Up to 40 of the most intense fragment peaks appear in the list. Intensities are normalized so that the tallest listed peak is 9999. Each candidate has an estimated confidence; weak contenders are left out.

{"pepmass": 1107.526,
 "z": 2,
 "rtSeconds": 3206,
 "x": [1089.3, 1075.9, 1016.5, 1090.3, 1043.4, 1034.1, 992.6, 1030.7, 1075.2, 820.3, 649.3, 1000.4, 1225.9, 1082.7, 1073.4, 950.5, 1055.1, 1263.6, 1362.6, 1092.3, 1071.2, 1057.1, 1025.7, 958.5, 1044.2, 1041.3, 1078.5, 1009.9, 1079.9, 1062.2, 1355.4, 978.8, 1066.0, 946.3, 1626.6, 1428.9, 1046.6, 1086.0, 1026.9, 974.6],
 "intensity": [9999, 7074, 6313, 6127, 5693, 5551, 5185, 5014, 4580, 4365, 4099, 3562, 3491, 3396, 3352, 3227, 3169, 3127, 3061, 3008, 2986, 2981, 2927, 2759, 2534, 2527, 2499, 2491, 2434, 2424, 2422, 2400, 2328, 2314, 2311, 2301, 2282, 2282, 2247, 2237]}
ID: IGGGVGFGGLEAM(ox)NSMAGFGGVGR
Reliability: tentative, 40%
Next best: IGGGVGFGGLEAMNSM(ox)AGFGGVGR, doubtful, 20%; something unlisted, tentative, 40%
Same sequence; the site is what is uncertain.
Observed mass: 2213.037 Da
Peaks accounted for (first sequence): {"y7": 649.3, "y17": 1626.6}

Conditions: The sample material stems from Mus musculus. Recorded for this sample: strain: male embryonic stem cells, Xist-TetOP; material: differentiating embryonic stem cells; treatment: doxycycline (Xist induction); dose: 1.5 µg/ml; time: day 3 of differentiation; medium: LIF withdrawal differentiation medium (DMEM, 10% FBS); extract: Xist ChIRP pull-down, SDS-PAGE separated. Enzymatic digestion was performed using trypsin. The mass spectrometer was LTQ Orbitrap Velos. Fragment m/z values are accurate only to about 0.5.